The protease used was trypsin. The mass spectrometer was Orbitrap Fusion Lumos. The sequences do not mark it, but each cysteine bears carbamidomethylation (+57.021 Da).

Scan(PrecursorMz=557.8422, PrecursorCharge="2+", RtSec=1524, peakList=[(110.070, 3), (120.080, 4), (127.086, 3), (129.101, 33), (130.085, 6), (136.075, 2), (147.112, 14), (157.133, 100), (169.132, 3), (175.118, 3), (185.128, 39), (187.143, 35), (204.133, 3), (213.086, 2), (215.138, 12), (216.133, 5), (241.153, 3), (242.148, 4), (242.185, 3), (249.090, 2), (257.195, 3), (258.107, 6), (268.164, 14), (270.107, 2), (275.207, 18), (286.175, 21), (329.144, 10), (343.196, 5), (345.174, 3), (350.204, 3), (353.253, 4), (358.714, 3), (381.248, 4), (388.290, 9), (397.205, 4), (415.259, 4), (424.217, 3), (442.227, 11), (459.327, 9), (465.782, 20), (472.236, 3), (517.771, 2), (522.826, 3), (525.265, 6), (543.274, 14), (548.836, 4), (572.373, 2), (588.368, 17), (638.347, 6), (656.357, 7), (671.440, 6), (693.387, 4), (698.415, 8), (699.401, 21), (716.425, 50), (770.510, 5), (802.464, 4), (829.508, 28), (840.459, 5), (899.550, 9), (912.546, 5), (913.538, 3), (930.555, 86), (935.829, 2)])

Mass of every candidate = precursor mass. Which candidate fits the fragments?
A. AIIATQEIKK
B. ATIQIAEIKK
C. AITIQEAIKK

C, namely AITIQEAIKK. Count the b and y ions that match: 6 for A, 7 for B and 14 for C.

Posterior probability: 99%
Peak assignments: 157.13 (a2); 930.56 (y8); 716.43 (y6); 185.13 (b2); 187.14 (internal IT-CO); 129.10 (y1-H2O); 829.51 (y7); 699.40 (y6-NH3); 286.18 (b3); 465.78 (y8^2+); 275.21 (y2); 588.37 (y5); 268.16 (b3-H2O); 147.11 (y1); 215.14 (internal IT); 442.23 (internal IQEA); 329.14 (internal QEA); 388.29 (y3); 459.33 (y4); 698.42 (y6-H2O); 656.36 (b6); 130.09 (y1-NH3); 638.35 (b6-H2O); 258.11 (internal QE); 343.20 (internal TIQ); 912.55 (y8-H2O); 381.25 (b4-H2O); 415.26 (y7^2+); 548.84 (parent-H2O^2+); 242.15 (internal IQ); 350.20 (y6-NH3^2+); 913.54 (y8-NH3); 472.24 (internal TIQE); 358.71 (y6^2+); 242.19 (internal IK); 257.20 (y2-H2O)
Probable second peptide in the scan: SKEVVAAGLIK (2+), giving 216.13 (b2); 345.17 (b3); 572.37 (y6); 671.44 (y7); 770.51 (y8); 899.55 (y9)